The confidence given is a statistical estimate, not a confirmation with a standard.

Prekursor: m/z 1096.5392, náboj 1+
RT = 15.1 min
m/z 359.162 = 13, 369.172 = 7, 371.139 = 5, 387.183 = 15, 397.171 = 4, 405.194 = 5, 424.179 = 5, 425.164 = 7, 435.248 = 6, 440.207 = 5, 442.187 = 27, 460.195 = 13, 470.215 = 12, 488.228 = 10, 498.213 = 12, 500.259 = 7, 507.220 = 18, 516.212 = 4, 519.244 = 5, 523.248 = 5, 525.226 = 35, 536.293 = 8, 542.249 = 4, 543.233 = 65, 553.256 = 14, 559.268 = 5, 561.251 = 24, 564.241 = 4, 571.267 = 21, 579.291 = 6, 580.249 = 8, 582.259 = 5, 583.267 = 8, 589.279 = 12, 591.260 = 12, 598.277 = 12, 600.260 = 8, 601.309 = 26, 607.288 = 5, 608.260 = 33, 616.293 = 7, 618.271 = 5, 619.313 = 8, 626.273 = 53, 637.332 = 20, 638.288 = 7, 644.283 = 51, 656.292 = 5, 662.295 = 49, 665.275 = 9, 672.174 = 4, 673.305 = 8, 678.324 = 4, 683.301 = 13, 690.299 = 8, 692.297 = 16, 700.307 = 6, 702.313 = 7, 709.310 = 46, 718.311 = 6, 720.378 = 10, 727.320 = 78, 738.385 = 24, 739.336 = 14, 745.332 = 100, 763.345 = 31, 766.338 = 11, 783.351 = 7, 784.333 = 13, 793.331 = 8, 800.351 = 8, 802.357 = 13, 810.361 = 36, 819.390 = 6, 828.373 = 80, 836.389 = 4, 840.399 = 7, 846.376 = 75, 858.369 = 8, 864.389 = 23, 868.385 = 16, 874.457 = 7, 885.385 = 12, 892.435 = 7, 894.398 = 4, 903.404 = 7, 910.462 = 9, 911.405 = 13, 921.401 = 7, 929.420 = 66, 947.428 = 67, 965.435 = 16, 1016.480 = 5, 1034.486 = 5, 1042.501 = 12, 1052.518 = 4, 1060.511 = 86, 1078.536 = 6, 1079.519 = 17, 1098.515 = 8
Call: GEATTTTTTTL
Posterior probability: 99%
Runners-up: none
Modified residues: none
Error: +2.2 ppm
Share of listed intensity explained: 38%
Bonds covered: 8 of 10
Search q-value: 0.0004
Order not shown by the fragments: G1-E2, A3-T4
Marked peaks:
- b8-H2O, 745.33
- b9-H2O, 846.38
- b10-H2O, 947.43
- b6-H2O, 543.23
- b7-H2O, 644.28
- b7, 662.30
- b8, 763.35
- b5-H2O, 442.19
- y7, 738.39
- b6, 561.25
- b9, 864.39
- y6, 637.33
- parent-NH3, 1079.52
- b10, 965.44
- b5, 460.20
- b4, 359.16
- y7-H2O, 720.38
- y9, 910.46
- y6-H2O, 619.31
- y5, 536.29
- y9-H2O, 892.44
- y4, 435.25
- parent-H2O, 1078.54
- internal TTTT, 405.19
- a9, 836.39

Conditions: Sample source (organism): Homo sapiens. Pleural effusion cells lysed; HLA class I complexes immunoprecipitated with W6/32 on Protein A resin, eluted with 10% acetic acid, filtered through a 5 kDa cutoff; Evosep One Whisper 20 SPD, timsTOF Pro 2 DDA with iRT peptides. There was no protease digestion in this experiment. Instrument for these spectra: Bruker Daltonics timsTOF series.